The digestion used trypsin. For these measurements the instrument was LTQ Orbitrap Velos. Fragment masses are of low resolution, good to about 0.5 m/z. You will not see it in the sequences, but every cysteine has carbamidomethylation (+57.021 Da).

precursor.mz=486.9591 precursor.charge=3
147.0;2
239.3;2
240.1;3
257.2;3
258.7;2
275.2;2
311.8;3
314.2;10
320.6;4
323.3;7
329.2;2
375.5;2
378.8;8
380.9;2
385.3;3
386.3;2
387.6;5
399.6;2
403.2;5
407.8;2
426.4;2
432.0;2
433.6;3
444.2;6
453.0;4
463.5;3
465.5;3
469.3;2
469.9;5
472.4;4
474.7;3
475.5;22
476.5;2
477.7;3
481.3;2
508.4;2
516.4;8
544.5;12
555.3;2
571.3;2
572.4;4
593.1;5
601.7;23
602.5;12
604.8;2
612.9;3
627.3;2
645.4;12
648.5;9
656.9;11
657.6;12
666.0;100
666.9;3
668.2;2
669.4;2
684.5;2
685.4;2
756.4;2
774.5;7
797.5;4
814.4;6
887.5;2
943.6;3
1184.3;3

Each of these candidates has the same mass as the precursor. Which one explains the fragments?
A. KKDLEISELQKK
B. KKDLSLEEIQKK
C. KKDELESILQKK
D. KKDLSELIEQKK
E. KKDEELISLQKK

B, sequence KKDLSLEEIQKK.

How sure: 99%
Peaks accounted for:
275.2 → y2
314.2 → y5-H2O++
323.3 → y5++
385.3 → y3-H2O
403.2 → y3
407.8 → b7++
472.4 → b8++
516.4 → y4
544.5 → y9++
572.4 → b5
601.7 → y10++
627.3 → y5-H2O
645.4 → y5
656.9 → b11++ or y11-H2O++
666.0 → y11++
685.4 → b6
756.4 → y6-H2O
774.5 → y6
814.4 → b7
887.5 → y7
943.6 → b8